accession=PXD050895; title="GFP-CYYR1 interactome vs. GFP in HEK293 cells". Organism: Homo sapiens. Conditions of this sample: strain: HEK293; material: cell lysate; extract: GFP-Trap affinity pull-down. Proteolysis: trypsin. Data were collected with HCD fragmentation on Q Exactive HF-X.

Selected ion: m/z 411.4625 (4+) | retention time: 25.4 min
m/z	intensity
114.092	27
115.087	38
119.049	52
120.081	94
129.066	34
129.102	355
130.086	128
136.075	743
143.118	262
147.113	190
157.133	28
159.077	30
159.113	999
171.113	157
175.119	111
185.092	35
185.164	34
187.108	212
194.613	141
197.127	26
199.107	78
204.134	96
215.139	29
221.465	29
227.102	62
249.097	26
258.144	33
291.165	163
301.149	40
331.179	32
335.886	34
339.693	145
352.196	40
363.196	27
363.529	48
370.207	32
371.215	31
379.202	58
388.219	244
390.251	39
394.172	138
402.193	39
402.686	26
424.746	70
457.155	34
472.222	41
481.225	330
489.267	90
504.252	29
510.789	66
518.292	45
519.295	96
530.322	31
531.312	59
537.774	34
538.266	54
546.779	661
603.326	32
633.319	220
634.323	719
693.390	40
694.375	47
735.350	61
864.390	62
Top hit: RHRLDLGEDYPSGK - 0.99
PTMs: none; Chemical formula: C70H111N23O23; Share of listed intensity explained: 43%; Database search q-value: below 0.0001; Source protein: ATP-dependent RNA helicase DHX15 (DHX15, O43143); Residues: 4-17; Species: Homo sapiens; Neutral mass: 1641.821 Da
Labelled peaks: 129.10 is y1-18 | 130.09 is y1-17 | 136.08 is imm(Y) | 147.11 is y1 | 187.11 is y2-17 | 194.61 is y4^2 | 204.13 is y2 | 291.17 is y3 | 331.18 is b5-17^2 | 339.69 is b5^2 | 370.21 is y4-18 | 388.22 is y4 | 424.75 is b7^2 | 489.27 is b8^2 | 537.77 is b9-18^2 | 538.27 is b9-17^2 | 546.78 is b9^2 | 735.35 is y13-17^2